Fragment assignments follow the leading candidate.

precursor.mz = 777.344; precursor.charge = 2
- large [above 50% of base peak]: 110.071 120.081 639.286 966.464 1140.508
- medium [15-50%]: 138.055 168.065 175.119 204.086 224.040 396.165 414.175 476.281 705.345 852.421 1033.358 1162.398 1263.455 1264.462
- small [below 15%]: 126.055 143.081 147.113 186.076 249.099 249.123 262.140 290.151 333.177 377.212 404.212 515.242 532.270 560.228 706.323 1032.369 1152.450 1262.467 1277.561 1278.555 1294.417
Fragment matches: 175.119 y1 +R; 377.212 y3 +TT; 476.281 y4 +V; 705.345 y6 +ND; 852.421 y7 +F; 966.464 y8 +N; 1140.508 y9 +C[Propionamide]; 1277.561 y10 +H; 639.286 y10^2; 414.175 b3 +FEH; 396.165 b3-H2O; 249.123 a2; 110.071 H immonium; 120.081 F immonium; 1278.555 y10 13C
Sequence: FEHC[Propionamide]NFNDVTTR (confidence 0.99)
Share of listed intensity explained: 59%; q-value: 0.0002; From protein: CD59 glycoprotein (CD59, P13987); Protein positions: 67-78; Species: Homo sapiens; Order taken from the database: F1-E2, N7-D8

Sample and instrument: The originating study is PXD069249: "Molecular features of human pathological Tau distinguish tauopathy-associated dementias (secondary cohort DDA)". The sample material stems from Homo sapiens. Recorded for this sample: material: brain tissue, Brodmann area 39; extract: sarkosyl-insoluble fraction; clinical group: progressive supranuclear palsy. The digest was prepared with trypsin. The instrument was Q Exactive HF, and the fragmentation method was HCD.